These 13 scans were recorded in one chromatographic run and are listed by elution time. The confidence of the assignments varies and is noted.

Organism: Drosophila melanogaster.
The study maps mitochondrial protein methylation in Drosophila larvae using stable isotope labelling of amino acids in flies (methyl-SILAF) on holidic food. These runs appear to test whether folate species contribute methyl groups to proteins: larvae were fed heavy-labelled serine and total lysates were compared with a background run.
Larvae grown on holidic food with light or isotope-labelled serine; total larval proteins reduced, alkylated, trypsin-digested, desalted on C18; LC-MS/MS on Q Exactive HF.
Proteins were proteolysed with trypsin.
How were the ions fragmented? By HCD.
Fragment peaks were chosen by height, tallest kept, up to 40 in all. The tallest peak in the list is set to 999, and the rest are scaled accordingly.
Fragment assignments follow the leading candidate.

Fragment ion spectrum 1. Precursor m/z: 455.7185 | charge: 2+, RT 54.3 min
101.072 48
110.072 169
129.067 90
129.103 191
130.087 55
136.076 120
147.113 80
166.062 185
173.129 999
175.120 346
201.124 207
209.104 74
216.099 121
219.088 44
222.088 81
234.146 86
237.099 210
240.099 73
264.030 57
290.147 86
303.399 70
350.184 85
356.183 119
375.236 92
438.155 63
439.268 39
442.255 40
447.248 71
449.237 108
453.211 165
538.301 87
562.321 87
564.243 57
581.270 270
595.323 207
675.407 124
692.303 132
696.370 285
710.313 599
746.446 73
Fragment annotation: 101.072 immonium Q, 136.076 immonium Y, 173.129 a2, 175.120 y1, 201.124 b2, 290.147 y2, 453.211 y3, 564.243 y4-NH3, 581.270 y4, 692.303 y5-H2O, 710.313 y5
Ranking:
1. SLEQYDR | 0.99
Modified residues: none
Precursor error: +3.6 ppm
Matched intensity: 50%
Order taken from the database: S1-L2

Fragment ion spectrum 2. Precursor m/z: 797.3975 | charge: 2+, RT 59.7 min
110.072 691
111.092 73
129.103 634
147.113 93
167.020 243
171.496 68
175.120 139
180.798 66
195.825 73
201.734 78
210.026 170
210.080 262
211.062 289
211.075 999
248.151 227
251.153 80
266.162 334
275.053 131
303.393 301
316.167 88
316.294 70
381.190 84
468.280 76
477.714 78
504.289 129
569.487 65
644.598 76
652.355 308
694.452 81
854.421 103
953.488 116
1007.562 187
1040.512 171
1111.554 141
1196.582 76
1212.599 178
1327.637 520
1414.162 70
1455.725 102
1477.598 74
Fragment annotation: 110.072 immonium H, 175.120 y1, 248.151 b2-H2O, 266.162 b2, 381.190 b3, 652.355 y4, 854.421 y6, 953.488 y7, 1040.512 y8, 1111.554 y9, 1212.599 y10, 1327.637 y11, 1455.725 y12
Ranking:
1. HKDTASVSDKYWR via the M+1 peak | 0.99
Modified residues: none
Matched intensity: 40%
Organism: Drosophila melanogaster
Order taken from the database: S8-D9, K10-W12

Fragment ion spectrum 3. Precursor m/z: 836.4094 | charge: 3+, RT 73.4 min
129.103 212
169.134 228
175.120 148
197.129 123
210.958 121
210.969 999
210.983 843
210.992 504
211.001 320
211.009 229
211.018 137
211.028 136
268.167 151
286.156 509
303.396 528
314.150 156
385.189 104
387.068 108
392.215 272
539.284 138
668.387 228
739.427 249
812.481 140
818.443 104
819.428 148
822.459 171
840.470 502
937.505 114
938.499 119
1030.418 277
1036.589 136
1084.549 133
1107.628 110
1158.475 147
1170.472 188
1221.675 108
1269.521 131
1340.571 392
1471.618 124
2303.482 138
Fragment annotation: 129.103 y1-H2O, 268.167 int. PVA, 392.215 y4, 539.284 y5, 668.387 b7, 739.427 b8, 812.481 a9, 822.459 b9-H2O, 840.470 b9, 1030.418 y9, 1036.589 b11, 1107.628 b12, 1158.475 y10, 1221.675 b13, 1269.521 y11-NH3, 1471.618 y13
Ranking:
1. GRQIAAAATPVANQQDSC[+57.0215]EFGSTK | 0.90
Modified residues: carbamidomethylation on C18
Precursor error: +7.7 ppm
Matched intensity: 32%
Organism: Drosophila melanogaster
Order taken from the database: G1-A7, P10-V11, D16-E19, G21-K24

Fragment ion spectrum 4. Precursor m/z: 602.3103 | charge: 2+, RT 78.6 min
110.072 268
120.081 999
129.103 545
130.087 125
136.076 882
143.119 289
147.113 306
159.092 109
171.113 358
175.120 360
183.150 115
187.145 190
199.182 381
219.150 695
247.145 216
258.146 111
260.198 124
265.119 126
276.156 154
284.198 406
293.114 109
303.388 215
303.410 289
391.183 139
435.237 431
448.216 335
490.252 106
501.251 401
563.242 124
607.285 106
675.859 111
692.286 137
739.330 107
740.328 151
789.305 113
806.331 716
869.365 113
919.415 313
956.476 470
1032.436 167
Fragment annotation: 143.119 a2, 171.113 b2, 175.120 y1, 284.198 b3, 448.216 y4, 563.242 y5, 692.286 y6, 789.305 y7-NH3, 806.331 y7, 919.415 y8
Ranking:
1. GLLINEDGSER via the M+1 peak | 0.99
Modified residues: none
Matched intensity: 28%
Organism: Drosophila melanogaster
Order taken from the database: G1-L2, G8-E10

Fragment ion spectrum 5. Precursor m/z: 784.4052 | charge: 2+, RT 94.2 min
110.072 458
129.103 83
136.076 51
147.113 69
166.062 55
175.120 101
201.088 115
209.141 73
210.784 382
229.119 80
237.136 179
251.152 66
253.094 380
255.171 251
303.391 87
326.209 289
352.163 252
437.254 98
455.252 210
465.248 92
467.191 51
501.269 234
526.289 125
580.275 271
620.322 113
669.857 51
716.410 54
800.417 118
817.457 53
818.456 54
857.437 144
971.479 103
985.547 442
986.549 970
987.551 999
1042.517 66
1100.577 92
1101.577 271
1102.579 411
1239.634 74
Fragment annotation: 129.103 y1-H2O, 147.113 y1, 255.171 b2, 326.209 b3, 455.252 b4, 501.269 y5, 526.289 b5, 800.417 y8, 857.437 y9, 971.479 y10, 1042.517 y11
Ranking:
1. [+27.9949]-IIAEAANGPTTPAADK | 0.90
Modified residues: formylation on the N-terminus
Precursor error: +4.4 ppm
Matched intensity: 21%
Organism: Drosophila melanogaster
Order taken from the database: I1-I2, P9-T11, P12-D15

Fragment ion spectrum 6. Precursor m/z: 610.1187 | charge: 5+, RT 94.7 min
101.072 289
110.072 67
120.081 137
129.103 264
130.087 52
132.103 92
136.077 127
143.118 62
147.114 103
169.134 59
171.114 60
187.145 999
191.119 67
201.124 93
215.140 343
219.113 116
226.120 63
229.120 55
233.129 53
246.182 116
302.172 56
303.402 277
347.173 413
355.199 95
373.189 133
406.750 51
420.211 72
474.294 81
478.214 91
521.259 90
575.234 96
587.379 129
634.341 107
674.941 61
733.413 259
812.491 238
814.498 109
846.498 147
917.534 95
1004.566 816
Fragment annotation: 101.072 immonium Q, 110.072 immonium H, 129.103 y1-H2O, 130.087 y1-NH3, 136.077 immonium Y, 147.114 y1, 246.182 y2, 406.750 y7++, 474.294 y4, 575.234 b6, 587.379 y5, 812.491 y7
Ranking:
1. GGHHGEPYTVPHASTYKVESVPQLVEVK via the M+1 peak | 0.60

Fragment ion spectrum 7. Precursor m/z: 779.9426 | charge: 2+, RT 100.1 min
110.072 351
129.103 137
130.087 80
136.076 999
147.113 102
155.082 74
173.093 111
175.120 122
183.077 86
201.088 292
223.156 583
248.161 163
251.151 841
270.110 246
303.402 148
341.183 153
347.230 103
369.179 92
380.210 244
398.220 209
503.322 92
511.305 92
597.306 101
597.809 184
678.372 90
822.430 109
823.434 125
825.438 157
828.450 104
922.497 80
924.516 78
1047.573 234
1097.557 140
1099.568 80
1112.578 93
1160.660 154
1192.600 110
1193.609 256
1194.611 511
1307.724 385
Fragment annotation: 110.072 immonium H, 129.103 y1-H2O, 130.087 y1-NH3, 147.113 y1, 223.156 a2, 248.161 y2, 251.151 b2, 347.230 y3, 380.210 b3-H2O, 398.220 b3, 503.322 y5, 511.305 b4, 1047.573 y11, 1112.578 b11, 1160.660 y12, 1307.724 y13
Ranking:
1. HLFIGSEGTLGVVTK via the M+1 peak | 0.99
Modified residues: none
Matched intensity: 46%
Order taken from the database: H1-L2, G5-L10

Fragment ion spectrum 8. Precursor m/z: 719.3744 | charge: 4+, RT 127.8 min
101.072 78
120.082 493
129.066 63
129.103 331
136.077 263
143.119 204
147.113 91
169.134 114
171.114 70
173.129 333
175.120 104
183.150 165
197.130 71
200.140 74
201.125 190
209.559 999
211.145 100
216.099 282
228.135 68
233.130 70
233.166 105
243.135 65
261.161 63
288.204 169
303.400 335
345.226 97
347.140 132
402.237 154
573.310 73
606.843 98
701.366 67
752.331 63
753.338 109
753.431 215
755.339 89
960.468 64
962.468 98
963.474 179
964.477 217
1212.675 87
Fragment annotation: 120.082 immonium F, 136.077 immonium Y, 173.129 a2, 175.120 y1, 201.125 b2, 288.204 y2, 606.843 y11++, 753.431 y7, 755.339 int. PYFAFE, 1212.675 y11
Ranking:
1. TVYDKEPYFAFEGIPYAKPPVGDLR via the M+2 peak | 0.60

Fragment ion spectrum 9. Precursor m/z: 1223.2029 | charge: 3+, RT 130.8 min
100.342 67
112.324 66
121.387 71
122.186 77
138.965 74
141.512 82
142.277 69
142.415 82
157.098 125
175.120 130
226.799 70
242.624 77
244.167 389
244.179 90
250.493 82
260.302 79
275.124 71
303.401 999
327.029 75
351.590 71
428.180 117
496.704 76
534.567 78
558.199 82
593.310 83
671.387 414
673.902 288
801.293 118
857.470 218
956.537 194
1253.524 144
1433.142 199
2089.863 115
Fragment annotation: 157.098 a2, 175.120 y1, 428.180 b4, 671.387 y6, 801.293 b7, 857.470 y7, 956.537 y8
Ranking:
1. SPNEDEEPEC[+57.0215]ETLDVDHGYFETDVWPTLANR via the M+3 peak | 0.60

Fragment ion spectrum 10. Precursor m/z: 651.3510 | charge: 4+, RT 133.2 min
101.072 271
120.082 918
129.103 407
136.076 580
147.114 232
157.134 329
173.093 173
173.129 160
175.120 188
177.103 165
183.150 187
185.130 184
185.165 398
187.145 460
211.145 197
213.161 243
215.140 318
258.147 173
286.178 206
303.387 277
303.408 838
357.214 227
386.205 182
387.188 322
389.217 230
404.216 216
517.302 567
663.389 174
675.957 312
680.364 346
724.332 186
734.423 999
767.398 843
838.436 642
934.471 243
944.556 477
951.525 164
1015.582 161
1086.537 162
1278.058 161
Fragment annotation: 101.072 immonium Q, 120.082 immonium F, 129.103 y1-H2O, 136.076 immonium Y, 147.114 y1, 157.134 int. IA-CO, 183.150 int. PL-CO, 185.130 int. IA, 185.165 a2, 187.145 int. LT-CO, 211.145 int. PL, 213.161 b2, 215.140 int. LT, 258.147 y2-H2O, 386.205 y3-H2O, 387.188 y3-NH3, 404.216 y3, 517.302 y4, 663.389 b6, 680.364 y5, 734.423 b7, 767.398 y6, 838.436 y7, 934.471 y17++, 944.556 b9, 951.525 y8
Ranking:
1. VIIAHEAPLTQGFGSELASYIQEK via the M+1 peak | 0.90
Modified residues: none
Matched intensity: 75%
Order taken from the database: V1-I2, I3-E6, P8-L9, T10-E16, Q22-E23

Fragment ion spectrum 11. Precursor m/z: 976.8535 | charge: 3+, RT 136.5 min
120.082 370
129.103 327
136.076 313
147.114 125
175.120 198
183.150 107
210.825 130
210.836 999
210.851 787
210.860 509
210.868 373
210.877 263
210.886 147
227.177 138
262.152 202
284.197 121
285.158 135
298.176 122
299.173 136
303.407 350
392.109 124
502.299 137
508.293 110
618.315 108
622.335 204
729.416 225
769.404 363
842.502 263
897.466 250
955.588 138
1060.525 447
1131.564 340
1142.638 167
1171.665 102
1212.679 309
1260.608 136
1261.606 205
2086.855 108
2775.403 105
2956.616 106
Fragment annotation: 120.082 immonium F, 136.076 immonium Y, 175.120 y1, 262.152 y2, 298.176 int. PLS, 508.293 y4, 622.335 y5, 729.416 b7, 769.404 y6, 842.502 b8, 897.466 y7, 955.588 b9, 1060.525 y8, 1131.564 y9, 1171.665 b11, 1260.608 y10, 1261.606 y10 isotope
Ranking:
1. SKASEILLLSEPLSAQEAYQFNFVSR via the M+1 peak | 0.98
Modified residues: none
Matched intensity: 41%
Organism: Drosophila melanogaster
Order taken from the database: S1-L7, S10-E11, P12-Q16, F23-V24

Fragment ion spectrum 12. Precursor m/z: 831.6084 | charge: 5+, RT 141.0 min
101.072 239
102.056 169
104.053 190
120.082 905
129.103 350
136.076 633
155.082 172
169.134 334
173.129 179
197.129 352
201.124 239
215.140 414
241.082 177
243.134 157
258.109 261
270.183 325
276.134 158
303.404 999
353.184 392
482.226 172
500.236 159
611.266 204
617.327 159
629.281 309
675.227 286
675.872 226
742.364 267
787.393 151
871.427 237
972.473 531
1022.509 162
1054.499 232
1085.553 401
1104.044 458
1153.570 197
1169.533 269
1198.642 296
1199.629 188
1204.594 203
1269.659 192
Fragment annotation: 101.072 immonium Q, 102.056 a1, 104.053 immonium M, 120.082 immonium F, 129.103 y1-H2O, 136.076 immonium Y, 155.082 int. GP, 169.134 int. PV-CO, 173.129 int. TV-CO, 197.129 int. PV, 201.124 int. TV, 215.140 a2, 243.134 b2, 258.109 int. QE, 276.134 int. GAF, 353.184 b3-H2O, 482.226 b4-H2O, 500.236 b4, 611.266 b5-H2O, 629.281 b5, 742.364 b6, 787.393 y13++, 1022.509 y17++, 1054.499 y9, 1104.044 y18++, 1153.570 y19++, 1169.533 y10
Ranking:
1. EIQEEIMTNGPVEGAFTVYEDLILYKDGVYQHEHGK via the M+2 peak | 0.45
2. EIQEEIMTN[+0.9840]GPVEGAFTVYEDLILYKDGVYQHEHGK via the M+1 peak | 0.40
Organism: Drosophila melanogaster

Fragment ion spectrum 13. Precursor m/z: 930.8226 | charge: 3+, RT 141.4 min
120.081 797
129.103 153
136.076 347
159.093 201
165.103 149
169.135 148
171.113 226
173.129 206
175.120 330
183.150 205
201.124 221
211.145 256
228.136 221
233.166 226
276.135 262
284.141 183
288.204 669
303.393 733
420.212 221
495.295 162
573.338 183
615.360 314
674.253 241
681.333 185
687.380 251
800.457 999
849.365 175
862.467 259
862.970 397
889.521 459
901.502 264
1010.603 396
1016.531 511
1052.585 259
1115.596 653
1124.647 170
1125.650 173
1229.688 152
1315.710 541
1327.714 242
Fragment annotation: 120.081 immonium F, 129.103 y1-H2O, 276.135 b2, 420.212 y4, 495.295 int. PVLNA, 800.457 y8, 849.365 b8-H2O, 901.502 y9, 1016.531 y10, 1115.596 y11, 1315.710 y13
Ranking:
1. FQC[+57.0215]SSVASPVLNAISIVDTPGILSGEK via the M+1 peak | 0.90
Modified residues: carbamidomethylation on C3
Matched intensity: 37%
Organism: Drosophila melanogaster
Order taken from the database: F1-Q2, C3-I14, S15-I16, P20-L23, S24-K27